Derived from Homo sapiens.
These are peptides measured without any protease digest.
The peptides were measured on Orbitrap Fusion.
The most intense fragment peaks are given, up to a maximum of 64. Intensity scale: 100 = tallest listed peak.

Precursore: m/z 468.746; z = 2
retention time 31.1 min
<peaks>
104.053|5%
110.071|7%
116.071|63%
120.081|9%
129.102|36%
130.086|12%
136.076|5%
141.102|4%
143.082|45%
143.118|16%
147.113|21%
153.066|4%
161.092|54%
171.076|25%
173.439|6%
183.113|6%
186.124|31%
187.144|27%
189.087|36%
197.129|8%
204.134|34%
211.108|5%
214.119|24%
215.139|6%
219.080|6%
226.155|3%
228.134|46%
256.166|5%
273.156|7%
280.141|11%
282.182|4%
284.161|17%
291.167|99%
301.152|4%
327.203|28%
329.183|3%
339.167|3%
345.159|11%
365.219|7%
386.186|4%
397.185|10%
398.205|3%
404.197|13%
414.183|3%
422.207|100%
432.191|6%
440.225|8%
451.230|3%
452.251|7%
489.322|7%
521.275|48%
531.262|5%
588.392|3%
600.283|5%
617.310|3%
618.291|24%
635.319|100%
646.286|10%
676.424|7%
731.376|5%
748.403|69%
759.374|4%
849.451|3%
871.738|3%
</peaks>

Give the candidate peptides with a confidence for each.
STLNVMSGK
Estimated confidence: 0.99

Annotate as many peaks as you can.
y4 (422.207); y6 (635.319); y3 (291.167); y7 (748.403); a2 (161.092); y5 (521.275); internal LN (228.134); b2 (189.087); y1-H2O (129.102); y2 (204.134); y2-H2O (186.124); internal LNV (327.203); internal TL-CO (187.144); b2-H2O (171.076); internal NV (214.119); y6-NH3 (618.291); y1 (147.113); b3-H2O (284.161); y4-H2O (404.197); y1-NH3 (130.086); internal NVM (345.159); internal TL-H2O (197.129); y3-H2O (273.156); internal TL (215.139); internal NVMS (432.191); internal MS (219.080); y7-NH3 (731.376); imm(M) (104.053); y6-H2O (617.310); b4-H2O (398.205); y8 (849.451); internal TLN (329.183)

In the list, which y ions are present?
y1, y2, y3, y4, y5, y6, y7 and y8.

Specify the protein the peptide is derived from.
Phosphatidylinositol 4-kinase alpha (PI4KA, P42356), residues 547 to 555.

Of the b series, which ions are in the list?
b2.